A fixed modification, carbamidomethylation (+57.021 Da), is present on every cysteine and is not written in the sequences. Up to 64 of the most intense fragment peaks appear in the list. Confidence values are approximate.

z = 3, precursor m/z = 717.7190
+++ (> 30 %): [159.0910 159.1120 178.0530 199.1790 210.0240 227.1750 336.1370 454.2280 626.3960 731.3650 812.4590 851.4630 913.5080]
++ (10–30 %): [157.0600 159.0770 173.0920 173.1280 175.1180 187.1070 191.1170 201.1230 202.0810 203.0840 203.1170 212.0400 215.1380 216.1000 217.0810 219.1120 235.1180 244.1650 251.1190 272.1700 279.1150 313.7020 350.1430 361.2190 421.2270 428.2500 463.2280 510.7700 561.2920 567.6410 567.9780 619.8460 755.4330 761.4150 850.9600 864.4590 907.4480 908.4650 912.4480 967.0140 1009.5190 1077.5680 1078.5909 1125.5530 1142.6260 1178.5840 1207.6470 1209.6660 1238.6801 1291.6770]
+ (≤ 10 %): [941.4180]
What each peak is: 626.3960: y5, 913.5080: y8, 812.4590: y7, 967.0140: y18++, 191.1170: a2, 313.7020: y5++, 175.1180: y1, 1125.5530: b11, 755.4330: y6, 219.1120: b2
Sequence: FAPPKTPGVDDITGEPLIQR
P(correct): 0.90
Mods: none
Monoisotopic mass: 2150.1372 Da
Precursor mass error: -0.9 ppm
Backbone bonds with an ion: 7 of 19
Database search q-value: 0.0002
Observed mass: 2150.135 Da

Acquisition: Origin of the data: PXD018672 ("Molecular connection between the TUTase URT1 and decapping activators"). The sample originates from Arabidopsis thaliana. The protein sample was treated with trypsin for digestion.